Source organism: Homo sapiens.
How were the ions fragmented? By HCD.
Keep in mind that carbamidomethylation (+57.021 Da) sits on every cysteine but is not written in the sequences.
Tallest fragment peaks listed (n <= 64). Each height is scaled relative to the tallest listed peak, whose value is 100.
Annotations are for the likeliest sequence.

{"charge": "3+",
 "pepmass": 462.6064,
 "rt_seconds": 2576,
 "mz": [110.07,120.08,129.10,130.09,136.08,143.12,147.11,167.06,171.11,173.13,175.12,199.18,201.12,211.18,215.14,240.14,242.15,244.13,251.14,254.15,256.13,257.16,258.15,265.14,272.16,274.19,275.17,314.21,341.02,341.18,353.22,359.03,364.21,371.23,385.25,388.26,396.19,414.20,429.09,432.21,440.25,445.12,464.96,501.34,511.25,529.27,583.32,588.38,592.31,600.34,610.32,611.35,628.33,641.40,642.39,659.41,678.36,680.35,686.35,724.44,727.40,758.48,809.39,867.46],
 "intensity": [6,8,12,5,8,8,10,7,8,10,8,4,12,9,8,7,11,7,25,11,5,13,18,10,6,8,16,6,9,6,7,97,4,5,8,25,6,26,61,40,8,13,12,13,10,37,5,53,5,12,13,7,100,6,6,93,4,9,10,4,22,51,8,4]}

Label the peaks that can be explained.
147.11 y1 +K, 275.17 y2 +Q, 388.26 y3 +L, 501.34 y4 +L, 588.38 y5 +S, 659.41 y6 +A, 758.48 y7 +V, 244.13 b2 +KD, 432.21 b4 +TS, 529.27 b5 +P, 265.14 b5²⁺, 628.33 b6 +V, 727.40 b7 +V, 364.21 b7²⁺, 129.10 y1-H2O, 130.09 y1-NH3, 257.16 y2-H2O, 258.15 y2-NH3, 371.23 y3-NH3, 641.40 y6-H2O, 414.20 b4-H2O, 511.25 b5-H2O, 256.13 b5-H2O²⁺, 610.32 b6-H2O, 867.46 b9-H2O, 611.35 b12-H2O²⁺, 600.34 a6, 143.12 internal VA-CO, 171.11 internal VA, 173.13 internal SL-CO, 201.12 internal SL, 242.15 internal LQ, 254.15 internal ASL-H2O, 272.16 internal ASL, 314.21 internal SLL, 385.25 internal ASLL

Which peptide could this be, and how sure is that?
KDTSPVVASLLQK
Reliability: confident, 99%
Competing matches: none close